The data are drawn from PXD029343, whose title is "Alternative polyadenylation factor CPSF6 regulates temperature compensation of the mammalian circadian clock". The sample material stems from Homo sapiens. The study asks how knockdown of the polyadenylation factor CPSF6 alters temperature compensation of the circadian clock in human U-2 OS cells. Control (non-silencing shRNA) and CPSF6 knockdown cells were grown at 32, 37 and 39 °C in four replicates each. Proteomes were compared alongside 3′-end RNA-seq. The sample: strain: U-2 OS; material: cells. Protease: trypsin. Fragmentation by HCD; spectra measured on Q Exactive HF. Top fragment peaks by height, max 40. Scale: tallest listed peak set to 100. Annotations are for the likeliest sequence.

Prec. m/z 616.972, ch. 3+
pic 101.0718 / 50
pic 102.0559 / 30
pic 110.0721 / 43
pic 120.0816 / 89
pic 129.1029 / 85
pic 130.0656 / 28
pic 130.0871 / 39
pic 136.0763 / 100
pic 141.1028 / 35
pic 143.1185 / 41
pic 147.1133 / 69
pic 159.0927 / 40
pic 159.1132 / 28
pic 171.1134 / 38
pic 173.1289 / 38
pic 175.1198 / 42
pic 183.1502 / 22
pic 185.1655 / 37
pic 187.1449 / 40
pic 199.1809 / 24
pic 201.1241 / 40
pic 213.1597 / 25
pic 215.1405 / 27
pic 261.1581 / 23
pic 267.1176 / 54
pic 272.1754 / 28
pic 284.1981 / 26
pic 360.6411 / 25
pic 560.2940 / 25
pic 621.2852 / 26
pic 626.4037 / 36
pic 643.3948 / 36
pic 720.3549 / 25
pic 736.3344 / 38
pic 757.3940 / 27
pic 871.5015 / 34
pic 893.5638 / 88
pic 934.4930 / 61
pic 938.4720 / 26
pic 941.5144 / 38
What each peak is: 129.1029 y1-H2O; 130.0871 y1-NH3; 136.0763 Y immonium; 147.1133 y1; 757.3940 y6; 941.5144 y8
Candidate: LM(+15.99)NDM(+15.99)TAVALNYGIYK, tentative, 60%
Observed mass: 1847.894 Da